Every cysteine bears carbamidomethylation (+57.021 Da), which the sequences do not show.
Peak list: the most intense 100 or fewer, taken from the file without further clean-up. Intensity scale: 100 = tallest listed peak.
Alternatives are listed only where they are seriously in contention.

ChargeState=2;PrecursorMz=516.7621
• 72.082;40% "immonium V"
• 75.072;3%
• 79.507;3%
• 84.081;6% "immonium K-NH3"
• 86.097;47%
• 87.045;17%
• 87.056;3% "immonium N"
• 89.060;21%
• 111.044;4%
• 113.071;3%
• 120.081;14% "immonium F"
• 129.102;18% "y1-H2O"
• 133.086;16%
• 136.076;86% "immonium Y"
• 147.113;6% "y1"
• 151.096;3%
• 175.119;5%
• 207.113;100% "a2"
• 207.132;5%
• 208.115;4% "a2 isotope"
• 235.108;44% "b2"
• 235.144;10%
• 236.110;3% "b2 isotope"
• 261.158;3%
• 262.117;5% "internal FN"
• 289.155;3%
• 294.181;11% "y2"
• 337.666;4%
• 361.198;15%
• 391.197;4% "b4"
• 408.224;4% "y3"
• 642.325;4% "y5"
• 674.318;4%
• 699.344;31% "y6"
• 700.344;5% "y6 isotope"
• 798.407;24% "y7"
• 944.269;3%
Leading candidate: AYVGSFNFK
Probability: 0.99
Modified residues: none
Molecular formula: C50H69N11O13
Calculated monoisotopic mass: 1031.5076 Da
Error: +2.0 ppm
Explained intensity: 71%
Bond coverage: 6 of 8
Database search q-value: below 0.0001
Source protein: Energy-dependent translational throttle protein EttA (ettA, A0A0H3CA59)
Observed mass: 1031.510 Da

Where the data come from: The material is from Caulobacter vibrioides. Conditions of this sample: strain: NA1000 derivative; material: cells; extract: anti-FLAG co-immunoprecipitation after formaldehyde crosslinking. Digest: trypsin. Measured on Q Exactive Plus (HCD).